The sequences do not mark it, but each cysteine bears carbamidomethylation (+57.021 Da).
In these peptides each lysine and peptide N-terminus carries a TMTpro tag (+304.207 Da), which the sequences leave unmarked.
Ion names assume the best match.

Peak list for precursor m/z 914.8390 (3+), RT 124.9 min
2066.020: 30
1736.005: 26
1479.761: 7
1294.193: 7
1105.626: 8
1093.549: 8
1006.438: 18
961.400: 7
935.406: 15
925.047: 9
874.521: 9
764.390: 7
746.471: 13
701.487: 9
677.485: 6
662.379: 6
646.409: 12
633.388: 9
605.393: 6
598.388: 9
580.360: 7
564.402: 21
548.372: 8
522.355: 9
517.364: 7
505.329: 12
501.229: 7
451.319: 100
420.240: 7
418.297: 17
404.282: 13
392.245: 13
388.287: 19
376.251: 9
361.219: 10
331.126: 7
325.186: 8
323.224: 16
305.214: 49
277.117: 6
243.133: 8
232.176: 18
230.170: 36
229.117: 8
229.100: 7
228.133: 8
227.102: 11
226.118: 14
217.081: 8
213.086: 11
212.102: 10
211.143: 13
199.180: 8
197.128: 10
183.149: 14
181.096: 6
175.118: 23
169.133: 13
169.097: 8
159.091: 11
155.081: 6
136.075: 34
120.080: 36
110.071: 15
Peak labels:
y1 451.319
y2 564.402
y3 677.485
b1 392.245
b2 505.329
b3 633.388
b4 746.471
b7 1105.626
b15 2066.020
a3 605.393
internal-SQD 331.126
tag ion 305.214
Candidate peptides:
* SLQLLMDRVDEMSQDIIK | 90%
Calculated mass: 2741.4953 Da; Error: -0.0 ppm; Explained intensity: 30%; Protein's organism: Mus musculus

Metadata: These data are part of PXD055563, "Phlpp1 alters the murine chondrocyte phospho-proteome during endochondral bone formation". The sample material stems from Mus musculus. Digestion was done with trypsin. The measurements were made on Orbitrap Fusion Lumos.